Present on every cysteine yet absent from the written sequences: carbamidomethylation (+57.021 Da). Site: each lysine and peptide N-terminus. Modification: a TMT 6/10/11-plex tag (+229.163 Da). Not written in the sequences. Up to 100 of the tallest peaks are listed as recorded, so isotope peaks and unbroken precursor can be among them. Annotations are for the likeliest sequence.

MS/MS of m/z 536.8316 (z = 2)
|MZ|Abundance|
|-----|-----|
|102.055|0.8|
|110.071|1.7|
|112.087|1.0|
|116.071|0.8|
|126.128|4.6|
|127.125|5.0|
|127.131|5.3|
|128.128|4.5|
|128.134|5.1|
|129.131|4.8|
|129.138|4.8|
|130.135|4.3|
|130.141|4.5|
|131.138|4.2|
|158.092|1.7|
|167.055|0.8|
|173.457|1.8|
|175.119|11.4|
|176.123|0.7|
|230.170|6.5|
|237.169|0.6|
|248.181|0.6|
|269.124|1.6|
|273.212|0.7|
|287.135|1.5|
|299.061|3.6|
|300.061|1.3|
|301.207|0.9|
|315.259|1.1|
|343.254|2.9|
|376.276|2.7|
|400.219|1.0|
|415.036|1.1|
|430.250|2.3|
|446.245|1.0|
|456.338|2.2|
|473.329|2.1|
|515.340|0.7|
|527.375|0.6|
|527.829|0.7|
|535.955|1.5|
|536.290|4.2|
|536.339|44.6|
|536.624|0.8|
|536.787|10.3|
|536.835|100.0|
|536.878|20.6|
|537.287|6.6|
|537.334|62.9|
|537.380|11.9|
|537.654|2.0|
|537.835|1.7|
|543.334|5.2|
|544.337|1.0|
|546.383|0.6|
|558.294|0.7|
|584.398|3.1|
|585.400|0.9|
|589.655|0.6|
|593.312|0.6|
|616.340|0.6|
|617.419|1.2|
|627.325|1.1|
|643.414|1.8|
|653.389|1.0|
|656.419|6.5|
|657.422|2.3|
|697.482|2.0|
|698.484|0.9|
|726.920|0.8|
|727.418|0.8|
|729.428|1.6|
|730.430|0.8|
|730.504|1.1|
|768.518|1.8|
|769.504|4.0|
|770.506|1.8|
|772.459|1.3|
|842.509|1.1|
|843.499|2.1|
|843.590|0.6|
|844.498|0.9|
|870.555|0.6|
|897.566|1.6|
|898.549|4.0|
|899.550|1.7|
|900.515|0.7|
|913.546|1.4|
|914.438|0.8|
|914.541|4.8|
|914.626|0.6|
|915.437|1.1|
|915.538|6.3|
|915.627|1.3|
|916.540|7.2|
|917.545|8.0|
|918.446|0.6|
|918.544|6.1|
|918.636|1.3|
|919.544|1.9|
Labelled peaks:
- prec++, 536.835
- prec++ M+1, 537.334
- y(1), 175.119
- b(4), 656.419
- cleaved tag, 230.170
- reporter ion, 127.131
- b(3), 543.334
- reporter ion, 128.134
- reporter ion, 127.125
- reporter ion, 129.138
- reporter ion, 129.131
- reporter ion, 126.128
- reporter ion, 130.141
- reporter ion, 128.128
- reporter ion, 130.135
- reporter ion, 131.138
- b(6), 898.549
- b(5), 769.504
- b(2), 430.250
- b(4) M+1, 657.422
- y(5), 643.414
- b(5) M+1, 770.506
- prec++ M+2, 537.835
- b(6) M+1, 899.550
- y(1)-NH3, 158.092
- y(2)-NH3, 287.135
- y(6), 772.459
- imm R-NH3, 112.087
- y(3)-NH3, 400.219
- b(3) M+1, 544.337
- b(1), 301.207
- imm E, 102.055
- prec-H2O++, 527.829
- y(1) M+1, 176.123
- a(1), 273.212
- a(3), 515.340
- a(6), 870.555
Suggested sequence: AELILER, probability 0.80 / AELLLER, probability 0.20
These differ only by I and L, which have the same mass.

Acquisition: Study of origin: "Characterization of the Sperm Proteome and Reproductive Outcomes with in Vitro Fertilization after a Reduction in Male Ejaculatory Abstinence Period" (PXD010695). The sample was taken from Homo sapiens. Experimental condition: material: sperm from semen; clinical group: normal. The protease here was trypsin. Fragmentation: HCD; instrument: Orbitrap Fusion.